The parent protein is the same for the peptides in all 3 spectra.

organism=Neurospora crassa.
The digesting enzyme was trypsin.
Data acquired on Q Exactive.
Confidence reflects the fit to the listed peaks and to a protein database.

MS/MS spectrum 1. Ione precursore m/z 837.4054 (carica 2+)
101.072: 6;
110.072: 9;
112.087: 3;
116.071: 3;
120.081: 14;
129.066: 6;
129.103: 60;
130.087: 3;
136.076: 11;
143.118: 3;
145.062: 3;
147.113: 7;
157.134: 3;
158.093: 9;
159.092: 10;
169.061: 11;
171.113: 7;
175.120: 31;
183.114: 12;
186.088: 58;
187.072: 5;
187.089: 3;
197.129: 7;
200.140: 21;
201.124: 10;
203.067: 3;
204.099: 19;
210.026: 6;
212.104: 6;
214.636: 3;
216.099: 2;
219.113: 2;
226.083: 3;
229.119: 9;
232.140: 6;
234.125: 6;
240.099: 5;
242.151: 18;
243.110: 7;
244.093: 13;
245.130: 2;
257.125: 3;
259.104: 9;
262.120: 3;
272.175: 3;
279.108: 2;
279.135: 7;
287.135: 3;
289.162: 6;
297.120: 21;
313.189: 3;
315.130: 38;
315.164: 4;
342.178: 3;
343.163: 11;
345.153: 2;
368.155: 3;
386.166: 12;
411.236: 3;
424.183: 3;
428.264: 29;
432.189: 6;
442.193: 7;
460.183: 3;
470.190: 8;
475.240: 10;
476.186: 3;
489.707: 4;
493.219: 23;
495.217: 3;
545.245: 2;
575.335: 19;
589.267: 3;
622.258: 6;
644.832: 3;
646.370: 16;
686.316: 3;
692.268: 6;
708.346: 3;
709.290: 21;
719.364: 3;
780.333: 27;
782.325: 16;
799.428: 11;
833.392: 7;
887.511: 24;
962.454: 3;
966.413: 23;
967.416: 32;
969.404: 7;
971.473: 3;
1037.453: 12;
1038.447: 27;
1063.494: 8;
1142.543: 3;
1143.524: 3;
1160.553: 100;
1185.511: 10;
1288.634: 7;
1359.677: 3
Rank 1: (+42.01)-SGQAKPTENMLWGGR
Match probability: 99%
Ions assigned: y10 1160.553; b3 315.130; y1 175.120; b3-H2O 297.120; b4 386.166; b2-H2O 169.061; W immonium 159.092; y4 475.240; y1-NH3 158.093; y9 1063.494; y7 833.392; y11 1288.634; int(PTEN) 442.193; y2 232.140; y3 289.162; Q immonium 101.072; b2 187.072; R-NH3 immonium 112.087; y11^2 644.832; y10-H2O 1142.543; y8 962.454; a3 287.135; int(PTENML) 686.316; y10-NH3 1143.524; y6 719.364; b4-H2O 368.155; y12 1359.677; int(GQA) 257.125

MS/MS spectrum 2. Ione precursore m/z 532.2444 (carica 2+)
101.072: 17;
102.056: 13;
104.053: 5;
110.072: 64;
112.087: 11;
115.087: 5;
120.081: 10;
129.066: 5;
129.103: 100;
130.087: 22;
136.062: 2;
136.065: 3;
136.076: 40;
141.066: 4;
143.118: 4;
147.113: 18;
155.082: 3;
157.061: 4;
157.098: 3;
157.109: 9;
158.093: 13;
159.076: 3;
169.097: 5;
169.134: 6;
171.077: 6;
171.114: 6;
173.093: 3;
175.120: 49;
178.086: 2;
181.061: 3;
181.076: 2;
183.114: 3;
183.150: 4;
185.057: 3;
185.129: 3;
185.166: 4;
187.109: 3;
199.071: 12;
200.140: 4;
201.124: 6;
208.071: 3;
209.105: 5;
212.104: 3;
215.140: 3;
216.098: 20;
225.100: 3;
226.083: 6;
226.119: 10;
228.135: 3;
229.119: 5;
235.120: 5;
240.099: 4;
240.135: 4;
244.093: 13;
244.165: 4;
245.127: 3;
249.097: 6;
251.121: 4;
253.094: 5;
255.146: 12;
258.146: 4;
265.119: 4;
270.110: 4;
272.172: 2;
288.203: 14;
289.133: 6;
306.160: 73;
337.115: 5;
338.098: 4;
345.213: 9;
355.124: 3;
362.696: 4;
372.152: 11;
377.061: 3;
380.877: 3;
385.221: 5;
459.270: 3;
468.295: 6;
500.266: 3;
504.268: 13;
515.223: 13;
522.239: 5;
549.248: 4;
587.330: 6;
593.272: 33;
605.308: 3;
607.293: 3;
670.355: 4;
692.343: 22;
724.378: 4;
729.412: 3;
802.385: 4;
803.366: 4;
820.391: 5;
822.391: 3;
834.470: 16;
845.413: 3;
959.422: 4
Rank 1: NEQVATDMR
Match probability: 99%
Ions assigned: y2 306.160; y1 175.120; y5 593.272; y6 692.343; a2 216.098; Q immonium 101.072; b2 244.093; E immonium 102.056; y1-NH3 158.093; b3 372.152; R-NH3 immonium 112.087; y1-H2O 157.109; y2-NH3 289.133; b2-H2O 226.083; M immonium 104.053; y7 820.391; y4 522.239; y7-NH3 803.366; y7-H2O 802.385; b3-NH3 355.124

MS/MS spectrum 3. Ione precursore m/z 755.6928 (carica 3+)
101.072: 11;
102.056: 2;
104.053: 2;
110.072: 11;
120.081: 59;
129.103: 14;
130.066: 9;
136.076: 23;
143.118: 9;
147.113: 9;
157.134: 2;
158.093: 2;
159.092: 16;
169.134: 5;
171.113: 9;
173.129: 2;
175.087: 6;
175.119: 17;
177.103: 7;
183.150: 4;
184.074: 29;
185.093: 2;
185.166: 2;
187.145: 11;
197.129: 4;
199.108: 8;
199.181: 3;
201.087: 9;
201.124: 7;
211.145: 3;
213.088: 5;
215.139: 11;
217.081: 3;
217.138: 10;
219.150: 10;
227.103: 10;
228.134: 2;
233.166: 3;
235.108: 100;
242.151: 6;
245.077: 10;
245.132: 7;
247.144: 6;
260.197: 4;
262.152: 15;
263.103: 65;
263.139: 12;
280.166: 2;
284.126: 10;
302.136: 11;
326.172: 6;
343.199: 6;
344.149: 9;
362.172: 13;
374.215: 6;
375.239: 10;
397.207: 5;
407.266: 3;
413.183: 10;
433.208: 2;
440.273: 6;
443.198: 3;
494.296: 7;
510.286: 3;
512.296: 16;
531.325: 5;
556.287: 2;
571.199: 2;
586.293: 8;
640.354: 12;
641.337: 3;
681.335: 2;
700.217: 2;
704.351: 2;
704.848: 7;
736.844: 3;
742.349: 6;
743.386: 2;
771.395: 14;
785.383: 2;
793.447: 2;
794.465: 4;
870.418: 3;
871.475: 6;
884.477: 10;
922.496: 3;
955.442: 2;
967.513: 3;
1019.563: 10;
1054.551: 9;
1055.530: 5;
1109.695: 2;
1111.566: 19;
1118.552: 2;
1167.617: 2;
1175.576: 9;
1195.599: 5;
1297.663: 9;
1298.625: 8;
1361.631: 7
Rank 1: DFVAETLQWGSM(+15.99)LMQHISR
Match probability: 90%
Ions assigned: a2 235.108; b2 263.103; F immonium 120.081; y10-CH4SO 1111.566; y1 175.119; W immonium 159.092; y4 512.296; y2 262.152; y6 771.395; b3 362.172; y5 640.354; int(AET) 302.136; Q immonium 101.072; int(TL-CO) 187.145; H immonium 110.072; int(TL) 215.139; y7 884.477; int(LM-CO) 217.138; int(AET-H2O) 284.126; y3 375.239; int(FV-CO) 219.150; int(VA) 171.113; int(VA-CO) 143.118; int(AE) 201.087; y9-CH4SO 1054.551; y10 1175.576; int(LM) 245.132; int(IS) 201.124; y11 1361.631; int(LQ) 242.151; int(FV) 247.144; int(TLQ) 343.199; int(TL-H2O) 197.129; y12-NH3^2 736.844; y8-CH4SO 967.513; y1-NH3 158.093; E immonium 102.056; M immonium 104.053; y11^2 681.335; b4 433.208; int(IS-CO) 173.129; y9 1118.552

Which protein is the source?
argininosuccinate lyase (arg-10, Q7S4I8).

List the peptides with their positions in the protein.
SGQAKPTENMLWGGR (2-16), NEQVATDMR (120-128), DFVAETLQWGSMLMQHISR (243-261).

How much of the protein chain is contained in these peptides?
43 of 466 residues; coverage 9%.